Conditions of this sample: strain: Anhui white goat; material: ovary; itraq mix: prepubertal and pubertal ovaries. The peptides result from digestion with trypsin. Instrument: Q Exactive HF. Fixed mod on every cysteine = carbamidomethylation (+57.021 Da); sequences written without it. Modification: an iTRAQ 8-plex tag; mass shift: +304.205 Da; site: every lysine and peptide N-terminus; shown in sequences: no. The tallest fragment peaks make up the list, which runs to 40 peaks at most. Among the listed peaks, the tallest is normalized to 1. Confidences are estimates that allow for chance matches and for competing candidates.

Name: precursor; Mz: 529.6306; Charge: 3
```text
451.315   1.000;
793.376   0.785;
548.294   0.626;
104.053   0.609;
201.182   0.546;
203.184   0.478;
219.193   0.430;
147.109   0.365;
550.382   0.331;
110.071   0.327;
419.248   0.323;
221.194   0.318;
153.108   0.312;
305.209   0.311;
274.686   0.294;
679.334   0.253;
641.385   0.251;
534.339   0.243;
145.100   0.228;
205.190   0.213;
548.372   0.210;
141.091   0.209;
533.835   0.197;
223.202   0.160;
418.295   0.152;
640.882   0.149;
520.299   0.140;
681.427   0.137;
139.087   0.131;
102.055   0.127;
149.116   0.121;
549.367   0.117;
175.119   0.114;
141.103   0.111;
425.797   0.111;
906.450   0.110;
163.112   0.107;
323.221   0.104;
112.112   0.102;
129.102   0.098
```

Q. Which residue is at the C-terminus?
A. Lysine, written K.

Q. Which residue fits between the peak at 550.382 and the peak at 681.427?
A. gap=131.045; residue=methionine (M); residue mass=131.040

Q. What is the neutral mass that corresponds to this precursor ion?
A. By the relation M = (m/z − 1.00728) × 3, M is 1585.870 Da.

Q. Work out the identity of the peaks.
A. 451.315 (y1 +K), 550.382 (y2 +V), 681.427 (y3 +M), 520.299 (y6++ +MNI), 419.248 (b1 +N), 548.294 (b2 +E), 679.334 (b3 +M), 793.376 (b4 +N), 906.450 (b5 +I), 102.055 (imm(E)), 104.053 (imm(M)), 305.209 (tag ion)

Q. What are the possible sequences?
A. NEMNIMVK
Match probability: 99%

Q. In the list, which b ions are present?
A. b1, b2, b3, b4 and b5.

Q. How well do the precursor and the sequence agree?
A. A theoretical m/z of 529.6333 puts the error at -5.1 ppm.